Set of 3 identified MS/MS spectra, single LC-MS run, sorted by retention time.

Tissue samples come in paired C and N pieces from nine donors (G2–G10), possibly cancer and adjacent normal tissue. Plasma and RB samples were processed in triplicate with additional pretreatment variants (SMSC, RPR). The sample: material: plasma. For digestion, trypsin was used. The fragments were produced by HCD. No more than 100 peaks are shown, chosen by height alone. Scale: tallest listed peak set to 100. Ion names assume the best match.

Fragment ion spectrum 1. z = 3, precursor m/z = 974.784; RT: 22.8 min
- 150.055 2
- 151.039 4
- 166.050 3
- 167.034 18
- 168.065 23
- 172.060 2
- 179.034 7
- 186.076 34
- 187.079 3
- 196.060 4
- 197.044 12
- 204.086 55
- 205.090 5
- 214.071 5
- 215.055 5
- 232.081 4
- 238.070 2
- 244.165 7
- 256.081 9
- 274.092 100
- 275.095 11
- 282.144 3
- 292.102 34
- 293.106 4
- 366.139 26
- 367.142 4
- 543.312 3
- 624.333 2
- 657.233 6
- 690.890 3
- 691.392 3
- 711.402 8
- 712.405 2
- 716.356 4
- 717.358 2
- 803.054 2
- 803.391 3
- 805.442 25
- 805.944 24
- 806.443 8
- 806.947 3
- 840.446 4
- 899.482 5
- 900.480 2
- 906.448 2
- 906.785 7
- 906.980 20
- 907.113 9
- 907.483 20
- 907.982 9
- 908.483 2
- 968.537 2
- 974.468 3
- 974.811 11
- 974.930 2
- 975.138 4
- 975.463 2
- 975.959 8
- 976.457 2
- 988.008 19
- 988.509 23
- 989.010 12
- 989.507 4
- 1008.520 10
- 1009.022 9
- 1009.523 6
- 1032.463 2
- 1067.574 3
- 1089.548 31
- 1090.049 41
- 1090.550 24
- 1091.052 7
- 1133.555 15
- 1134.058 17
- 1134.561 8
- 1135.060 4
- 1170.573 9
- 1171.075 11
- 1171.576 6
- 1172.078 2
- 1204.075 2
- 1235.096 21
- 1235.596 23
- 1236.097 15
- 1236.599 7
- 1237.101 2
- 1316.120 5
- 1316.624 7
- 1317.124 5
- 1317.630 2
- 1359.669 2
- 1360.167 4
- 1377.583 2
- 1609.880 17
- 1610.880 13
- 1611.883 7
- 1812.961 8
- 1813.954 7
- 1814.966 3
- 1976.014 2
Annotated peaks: 244.165 is y2 | 543.312 is y5 | 711.402 is y7 | 840.446 is y8 | 968.537 is y9 | 690.890 is y13^2 | 899.482 is b9 | 1067.574 is b11 | 624.333 is b7-H2O | 168.065 is HexNAc-2H2O oxonium | 186.076 is HexNAc-H2O oxonium | 204.086 is HexNAc oxonium | 274.092 is NeuAc-H2O oxonium | 292.102 is NeuAc oxonium | 366.139 is HexHexNAc oxonium | 657.233 is HexHexNAcNeuAc oxonium | 805.442 is Y0^2 | 906.980 is Y1^2 | 1609.880 is Y0 | 1812.961 is Y1 | 187.079 is HexNAc-H2O oxonium 13C | 205.090 is HexNAc oxonium 13C | 275.095 is NeuAc-H2O oxonium 13C | 293.106 is NeuAc oxonium 13C | 367.142 is HexHexNAc oxonium 13C | 691.392 is y13^2 13C | 712.405 is y7 13C | 805.944 is Y0^2 13C | 806.443 is Y0^2 13C2 | 806.947 is Y0^2 13C3 | 900.480 is b9 13C | 907.483 is Y1^2 13C | 907.982 is Y1^2 13C2 | 908.483 is Y1^2 13C3 | 1610.880 is Y0 13C | 1611.883 is Y0 13C2 | 1813.954 is Y1 13C | 1814.966 is Y1 13C2
Rank 1: GTAPTTLKEPAPTTPK, carrying O-linked sugar of composition HexNAc2Hex2NeuAc2 (+1312.455 Da) at an undetermined site
Confidence: highly likely, 90%
Lower-ranked matches: -

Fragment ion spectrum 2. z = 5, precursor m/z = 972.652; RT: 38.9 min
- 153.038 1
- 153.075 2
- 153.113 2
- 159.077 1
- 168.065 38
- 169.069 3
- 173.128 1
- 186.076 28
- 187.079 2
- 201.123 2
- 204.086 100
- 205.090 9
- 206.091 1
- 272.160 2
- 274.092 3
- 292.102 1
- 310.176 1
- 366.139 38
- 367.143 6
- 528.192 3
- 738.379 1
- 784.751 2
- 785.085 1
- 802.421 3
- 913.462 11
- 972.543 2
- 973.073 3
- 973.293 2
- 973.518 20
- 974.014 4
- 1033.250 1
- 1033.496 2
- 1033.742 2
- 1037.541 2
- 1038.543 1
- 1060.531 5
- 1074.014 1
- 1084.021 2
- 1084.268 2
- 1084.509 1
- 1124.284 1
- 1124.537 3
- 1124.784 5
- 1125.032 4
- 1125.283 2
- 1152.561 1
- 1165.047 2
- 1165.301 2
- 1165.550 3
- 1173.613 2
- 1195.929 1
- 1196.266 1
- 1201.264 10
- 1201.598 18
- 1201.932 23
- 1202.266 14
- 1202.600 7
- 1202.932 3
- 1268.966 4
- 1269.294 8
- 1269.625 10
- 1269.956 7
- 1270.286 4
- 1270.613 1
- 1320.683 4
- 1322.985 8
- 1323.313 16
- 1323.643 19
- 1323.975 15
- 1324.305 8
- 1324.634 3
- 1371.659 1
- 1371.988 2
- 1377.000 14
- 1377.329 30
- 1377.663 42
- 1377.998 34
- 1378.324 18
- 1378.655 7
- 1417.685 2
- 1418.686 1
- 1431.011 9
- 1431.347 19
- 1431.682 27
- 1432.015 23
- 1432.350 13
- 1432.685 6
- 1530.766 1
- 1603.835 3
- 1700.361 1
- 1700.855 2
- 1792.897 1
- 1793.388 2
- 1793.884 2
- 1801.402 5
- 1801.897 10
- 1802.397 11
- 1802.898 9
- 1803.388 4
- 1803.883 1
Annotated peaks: 310.176 is y2 | 738.379 is y6 | 1037.541 is y8 | 1152.561 is y9 | 1417.685 is y11 | 1530.766 is y12 | 168.065 is HexNAc-2H2O oxonium | 186.076 is HexNAc-H2O oxonium | 204.086 is HexNAc oxonium | 366.139 is HexHexNAc oxonium | 528.192 is Hex2HexNAc oxonium | 1201.264 is Y1^3 | 1268.966 is Y2^3 | 1322.985 is Y3^3 | 1377.000 is Y4^3 | 1431.011 is Y5^3 | 1801.402 is Y1^2 | 173.128 is TV-CO internal | 201.123 is TV internal | 169.069 is HexNAc-2H2O oxonium 13C | 187.079 is HexNAc-H2O oxonium 13C | 205.090 is HexNAc oxonium 13C | 206.091 is HexNAc oxonium 13C2 | 367.143 is HexHexNAc oxonium 13C | 1038.543 is y8 13C | 1201.598 is Y1^3 13C | 1201.932 is Y1^3 13C2 | 1202.266 is Y1^3 13C3 | 1269.294 is Y2^3 13C | 1269.625 is Y2^3 13C2 | 1269.956 is Y2^3 13C3 | 1323.313 is Y3^3 13C | 1323.643 is Y3^3 13C2 | 1323.975 is Y3^3 13C3 | 1377.329 is Y4^3 13C | 1377.663 is Y4^3 13C2 | 1377.998 is Y4^3 13C3 | 1418.686 is y11 13C | 1431.347 is Y5^3 13C | 1431.682 is Y5^3 13C2 | 1432.015 is Y5^3 13C3 | 1801.897 is Y1^2 13C | 1802.397 is Y1^2 13C2 | 1802.898 is Y1^2 13C3
Rank 1: EEQYNSTYRVVSVLTVLHQDWLNGKEYK plus an N-glycan near 1461 Da; its composition is open
Confidence: highly likely, 90%
Lower-ranked matches: -

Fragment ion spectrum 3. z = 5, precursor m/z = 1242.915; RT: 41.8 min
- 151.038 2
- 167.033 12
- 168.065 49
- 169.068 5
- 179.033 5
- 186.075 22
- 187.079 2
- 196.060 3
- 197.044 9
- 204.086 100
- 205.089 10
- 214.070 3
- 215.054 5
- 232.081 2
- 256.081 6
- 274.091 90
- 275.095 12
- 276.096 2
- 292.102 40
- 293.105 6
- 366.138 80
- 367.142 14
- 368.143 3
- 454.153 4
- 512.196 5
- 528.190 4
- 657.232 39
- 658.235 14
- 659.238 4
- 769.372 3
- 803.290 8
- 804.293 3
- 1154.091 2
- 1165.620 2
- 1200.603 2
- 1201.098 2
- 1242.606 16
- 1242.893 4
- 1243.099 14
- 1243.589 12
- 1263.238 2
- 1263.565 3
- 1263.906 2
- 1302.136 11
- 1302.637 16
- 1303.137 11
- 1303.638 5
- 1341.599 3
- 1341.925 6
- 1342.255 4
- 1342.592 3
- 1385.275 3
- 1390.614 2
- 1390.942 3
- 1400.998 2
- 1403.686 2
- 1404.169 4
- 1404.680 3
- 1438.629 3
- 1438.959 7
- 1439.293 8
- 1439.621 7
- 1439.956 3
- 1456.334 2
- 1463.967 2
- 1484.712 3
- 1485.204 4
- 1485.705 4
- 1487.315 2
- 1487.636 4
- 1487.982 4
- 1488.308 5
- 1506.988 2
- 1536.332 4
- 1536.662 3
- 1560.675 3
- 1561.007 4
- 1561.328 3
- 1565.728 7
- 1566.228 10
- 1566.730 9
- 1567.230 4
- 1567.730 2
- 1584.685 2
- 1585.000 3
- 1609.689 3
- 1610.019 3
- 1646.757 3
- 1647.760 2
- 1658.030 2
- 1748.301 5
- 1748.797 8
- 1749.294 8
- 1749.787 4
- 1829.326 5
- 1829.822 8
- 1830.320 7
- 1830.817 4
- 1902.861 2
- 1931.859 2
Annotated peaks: 1165.620 is y9 | 168.065 is HexNAc-2H2O oxonium | 186.075 is HexNAc-H2O oxonium | 204.086 is HexNAc oxonium | 274.091 is NeuAc-H2O oxonium | 292.102 is NeuAc oxonium | 366.138 is HexHexNAc oxonium | 512.196 is HexHexNAcFuc oxonium | 528.190 is Hex2HexNAc oxonium | 657.232 is HexHexNAcNeuAc oxonium | 1200.603 is Y0^2 | 1302.136 is Y1^2 | 1403.686 is Y2^2 | 1484.712 is Y3^2 | 1565.728 is Y4^2 | 1646.757 is Y5^2 | 169.068 is HexNAc-2H2O oxonium 13C | 187.079 is HexNAc-H2O oxonium 13C | 205.089 is HexNAc oxonium 13C | 275.095 is NeuAc-H2O oxonium 13C | 276.096 is NeuAc-H2O oxonium 13C2 | 293.105 is NeuAc oxonium 13C | 367.142 is HexHexNAc oxonium 13C | 368.143 is HexHexNAc oxonium 13C2 | 658.235 is HexHexNAcNeuAc oxonium 13C | 659.238 is HexHexNAcNeuAc oxonium 13C2 | 1201.098 is Y0^2 13C | 1302.637 is Y1^2 13C | 1303.137 is Y1^2 13C2 | 1303.638 is Y1^2 13C3 | 1485.204 is Y3^2 13C | 1485.705 is Y3^2 13C2 | 1566.228 is Y4^2 13C | 1566.730 is Y4^2 13C2 | 1567.230 is Y4^2 13C3
Rank 1: FNLTETSEAEIHQSFQHLLR carrying about 3809 Da of N-glycan of unsettled composition, taking the precursor as the M+1 isotope peak
Confidence: highly likely, 90%
Lower-ranked matches: -